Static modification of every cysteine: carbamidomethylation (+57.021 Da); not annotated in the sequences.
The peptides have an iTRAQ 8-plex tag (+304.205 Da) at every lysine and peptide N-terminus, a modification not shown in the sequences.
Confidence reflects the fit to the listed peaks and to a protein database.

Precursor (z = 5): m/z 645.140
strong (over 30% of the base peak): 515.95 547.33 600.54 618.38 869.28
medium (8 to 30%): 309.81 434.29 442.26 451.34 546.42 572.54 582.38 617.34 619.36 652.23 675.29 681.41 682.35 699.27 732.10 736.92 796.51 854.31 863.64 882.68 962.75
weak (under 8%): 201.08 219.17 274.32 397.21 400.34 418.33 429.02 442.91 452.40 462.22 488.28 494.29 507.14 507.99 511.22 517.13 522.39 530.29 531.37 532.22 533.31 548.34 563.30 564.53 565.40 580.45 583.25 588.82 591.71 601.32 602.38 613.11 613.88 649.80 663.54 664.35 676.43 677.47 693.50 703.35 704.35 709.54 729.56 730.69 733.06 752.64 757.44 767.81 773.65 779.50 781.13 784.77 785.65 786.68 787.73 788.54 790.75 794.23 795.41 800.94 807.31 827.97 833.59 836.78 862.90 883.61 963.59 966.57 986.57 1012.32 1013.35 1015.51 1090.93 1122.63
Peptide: EIAPGNQNAVCGDEGDM[Oxidation]IFKK
ID confidence: confident, 99%
Modified residues: oxidation on M17
Chemical formula: C117[13C]21H225N36[15N]3O44S2
Calculated mass: 3220.6625 Da
Intensity explained: 46%
Cleavages seen: 14 of 20
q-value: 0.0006
Protein match: Synaptotagmin-like protein 4 (Sytl4, Q8VHQ7)
Location: 240-260
Fragment annotation:
451.34	y1
442.26	y2++
515.95	y3++
572.54	y4++
732.10	y7++
796.51	y8++
854.31	y9++
882.68	y10++
962.75	y11++
675.29	y12+++
736.92	y14+++
434.29	b1
547.33	b2
618.38	b3
309.81	b3++
600.54	b9++ or b3-H2O
452.40	y1 13C
548.34	b2 13C
619.36	b3 13C

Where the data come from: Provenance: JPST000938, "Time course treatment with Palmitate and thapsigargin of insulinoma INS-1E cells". The sample was prepared from Rattus rattus. The sample was digested using trypsin. Acquisition details: instrument LTQ Orbitrap Velos, fragmentation CID. Fragments were measured at unit resolution, so match them within 0.5 m/z.